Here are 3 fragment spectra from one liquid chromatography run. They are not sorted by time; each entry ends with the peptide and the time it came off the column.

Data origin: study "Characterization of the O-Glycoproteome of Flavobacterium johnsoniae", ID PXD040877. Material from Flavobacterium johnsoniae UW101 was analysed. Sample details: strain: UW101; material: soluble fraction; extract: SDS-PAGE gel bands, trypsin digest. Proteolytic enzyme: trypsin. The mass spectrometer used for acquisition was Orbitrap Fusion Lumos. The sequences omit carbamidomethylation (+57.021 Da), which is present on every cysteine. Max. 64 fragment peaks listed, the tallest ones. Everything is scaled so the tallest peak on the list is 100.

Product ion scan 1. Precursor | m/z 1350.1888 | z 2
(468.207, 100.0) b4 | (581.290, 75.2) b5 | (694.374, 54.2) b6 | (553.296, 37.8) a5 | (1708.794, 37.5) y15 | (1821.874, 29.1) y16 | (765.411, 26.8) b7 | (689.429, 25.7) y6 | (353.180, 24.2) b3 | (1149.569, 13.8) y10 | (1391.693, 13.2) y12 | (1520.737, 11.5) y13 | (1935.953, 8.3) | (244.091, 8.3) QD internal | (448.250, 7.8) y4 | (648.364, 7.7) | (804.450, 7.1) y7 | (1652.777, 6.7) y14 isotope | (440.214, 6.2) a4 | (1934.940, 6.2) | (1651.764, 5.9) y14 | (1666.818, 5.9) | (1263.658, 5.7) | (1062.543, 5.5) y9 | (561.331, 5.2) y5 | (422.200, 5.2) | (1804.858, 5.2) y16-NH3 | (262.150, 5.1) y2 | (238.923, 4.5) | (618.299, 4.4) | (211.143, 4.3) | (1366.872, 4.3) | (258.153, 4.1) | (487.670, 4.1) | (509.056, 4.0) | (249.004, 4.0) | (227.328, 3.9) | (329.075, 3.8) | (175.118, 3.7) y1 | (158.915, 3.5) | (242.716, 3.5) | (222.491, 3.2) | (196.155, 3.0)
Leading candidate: (-17.03)-QLQDIIAILGMEELSEEDKLSVSR 99%
Eluted at 56.3 min

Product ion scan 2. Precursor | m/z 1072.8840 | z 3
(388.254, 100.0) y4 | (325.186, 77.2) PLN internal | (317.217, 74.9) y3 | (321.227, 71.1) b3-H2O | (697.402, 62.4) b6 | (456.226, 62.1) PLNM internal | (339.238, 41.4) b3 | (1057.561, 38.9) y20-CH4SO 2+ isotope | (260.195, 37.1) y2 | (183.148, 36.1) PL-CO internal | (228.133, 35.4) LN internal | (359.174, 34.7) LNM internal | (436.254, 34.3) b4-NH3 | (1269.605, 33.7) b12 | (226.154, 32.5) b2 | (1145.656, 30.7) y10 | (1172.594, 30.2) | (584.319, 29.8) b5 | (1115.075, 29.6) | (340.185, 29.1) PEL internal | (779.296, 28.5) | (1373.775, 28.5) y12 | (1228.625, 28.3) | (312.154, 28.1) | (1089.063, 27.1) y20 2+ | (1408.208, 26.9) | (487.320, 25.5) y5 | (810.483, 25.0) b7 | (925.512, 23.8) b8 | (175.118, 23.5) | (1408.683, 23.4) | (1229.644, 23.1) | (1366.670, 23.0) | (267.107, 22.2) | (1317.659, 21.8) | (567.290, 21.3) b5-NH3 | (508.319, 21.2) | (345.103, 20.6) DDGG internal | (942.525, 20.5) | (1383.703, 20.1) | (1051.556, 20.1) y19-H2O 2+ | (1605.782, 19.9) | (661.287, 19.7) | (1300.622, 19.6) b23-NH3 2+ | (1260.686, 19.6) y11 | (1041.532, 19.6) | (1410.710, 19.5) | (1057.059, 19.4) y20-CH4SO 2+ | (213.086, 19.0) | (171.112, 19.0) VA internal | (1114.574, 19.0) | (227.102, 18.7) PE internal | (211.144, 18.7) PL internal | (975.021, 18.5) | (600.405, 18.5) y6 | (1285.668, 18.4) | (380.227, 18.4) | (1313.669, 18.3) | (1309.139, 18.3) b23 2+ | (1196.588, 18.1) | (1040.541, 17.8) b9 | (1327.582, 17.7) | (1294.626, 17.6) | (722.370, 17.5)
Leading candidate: KPLNMILDDGGDLTNM(+15.99)VIDRYPELVAGIK 99%
Eluted at 42.2 min

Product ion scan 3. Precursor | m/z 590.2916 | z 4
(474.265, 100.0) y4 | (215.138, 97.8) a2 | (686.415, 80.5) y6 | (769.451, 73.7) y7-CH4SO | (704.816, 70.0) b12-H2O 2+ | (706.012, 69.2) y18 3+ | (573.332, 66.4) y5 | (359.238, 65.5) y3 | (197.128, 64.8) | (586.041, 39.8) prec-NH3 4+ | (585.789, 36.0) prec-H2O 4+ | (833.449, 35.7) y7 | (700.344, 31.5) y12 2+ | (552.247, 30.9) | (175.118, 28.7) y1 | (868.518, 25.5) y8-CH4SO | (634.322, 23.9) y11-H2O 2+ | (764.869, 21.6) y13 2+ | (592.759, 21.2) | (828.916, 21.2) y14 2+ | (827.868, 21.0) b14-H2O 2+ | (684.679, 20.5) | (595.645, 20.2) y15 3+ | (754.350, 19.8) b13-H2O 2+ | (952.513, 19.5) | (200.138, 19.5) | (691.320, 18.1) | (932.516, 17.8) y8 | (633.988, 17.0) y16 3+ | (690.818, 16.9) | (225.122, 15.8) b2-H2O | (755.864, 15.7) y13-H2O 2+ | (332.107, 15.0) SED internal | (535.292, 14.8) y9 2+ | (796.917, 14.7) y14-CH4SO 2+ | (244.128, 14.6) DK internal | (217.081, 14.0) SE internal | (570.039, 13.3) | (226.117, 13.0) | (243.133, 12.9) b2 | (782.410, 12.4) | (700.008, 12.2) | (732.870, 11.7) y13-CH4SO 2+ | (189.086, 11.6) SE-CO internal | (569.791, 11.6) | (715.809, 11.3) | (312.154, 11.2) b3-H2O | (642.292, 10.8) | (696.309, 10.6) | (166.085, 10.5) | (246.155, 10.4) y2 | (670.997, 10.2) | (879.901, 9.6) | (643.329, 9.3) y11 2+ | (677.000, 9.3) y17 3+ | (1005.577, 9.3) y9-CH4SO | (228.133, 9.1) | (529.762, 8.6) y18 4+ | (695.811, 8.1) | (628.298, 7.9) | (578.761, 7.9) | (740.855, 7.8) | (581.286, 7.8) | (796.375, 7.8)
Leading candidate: ELSEDKKENSEHVM(+15.99)LVDLAR 99%
Eluted at 26.0 min